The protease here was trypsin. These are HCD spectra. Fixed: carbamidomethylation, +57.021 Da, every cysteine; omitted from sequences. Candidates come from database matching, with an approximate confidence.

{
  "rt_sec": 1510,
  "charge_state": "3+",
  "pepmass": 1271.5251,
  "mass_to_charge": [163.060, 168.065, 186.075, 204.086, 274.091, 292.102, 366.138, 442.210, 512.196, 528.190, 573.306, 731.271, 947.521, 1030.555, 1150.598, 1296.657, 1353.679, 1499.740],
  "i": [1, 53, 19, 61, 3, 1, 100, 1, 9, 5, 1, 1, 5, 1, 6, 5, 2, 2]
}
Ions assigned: no assignments
Best candidate: unknown
Neutral mass: 3811.553 Da